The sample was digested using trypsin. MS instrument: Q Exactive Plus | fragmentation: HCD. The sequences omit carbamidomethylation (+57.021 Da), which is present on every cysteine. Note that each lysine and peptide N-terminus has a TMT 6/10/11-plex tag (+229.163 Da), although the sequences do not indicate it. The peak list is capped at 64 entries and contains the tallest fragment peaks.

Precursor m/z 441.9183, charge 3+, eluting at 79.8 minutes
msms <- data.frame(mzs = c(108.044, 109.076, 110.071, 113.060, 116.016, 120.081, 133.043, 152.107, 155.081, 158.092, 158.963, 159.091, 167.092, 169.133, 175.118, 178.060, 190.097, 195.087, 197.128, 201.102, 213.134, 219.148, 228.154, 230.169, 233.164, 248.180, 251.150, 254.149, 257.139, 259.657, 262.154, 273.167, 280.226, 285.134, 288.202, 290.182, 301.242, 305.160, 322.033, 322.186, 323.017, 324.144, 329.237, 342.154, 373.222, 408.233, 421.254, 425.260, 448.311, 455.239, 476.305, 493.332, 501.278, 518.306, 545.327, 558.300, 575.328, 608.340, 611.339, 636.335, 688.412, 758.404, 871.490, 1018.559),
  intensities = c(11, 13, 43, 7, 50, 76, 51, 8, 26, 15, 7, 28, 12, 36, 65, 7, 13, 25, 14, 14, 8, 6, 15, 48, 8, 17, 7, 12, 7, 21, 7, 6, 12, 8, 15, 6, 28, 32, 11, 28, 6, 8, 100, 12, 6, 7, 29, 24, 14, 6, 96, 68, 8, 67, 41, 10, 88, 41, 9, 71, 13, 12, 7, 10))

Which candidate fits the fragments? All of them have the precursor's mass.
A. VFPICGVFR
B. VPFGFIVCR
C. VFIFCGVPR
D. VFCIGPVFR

VFCIGPVFR, listed as D. Matched b and y ions: 5 for A, 2 for B, 3 for C and 10 for D.

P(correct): 99%
Fragment matches:
* 329.237 = b1
* 476.305 = b2
* 575.328 = y5
* 120.081 = imm F
* 636.335 = b3
* 518.306 = y4
* 175.118 = y1
* 133.043 = imm C(cam)
* 230.169 = tag ion
* 608.340 = a3
* 169.133 = int. PV-CO
* 305.160 = y2-NH3
* 421.254 = y3
* 301.242 = a1
* 322.186 = y2
* 155.081 = int. GP
* 259.657 = y4++
* 158.092 = y1-NH3
* 448.311 = a2
* 197.128 = int. PV
* 688.412 = y6
* 254.149 = int. GPV
* 558.300 = y5-NH3
* 501.278 = y4-NH3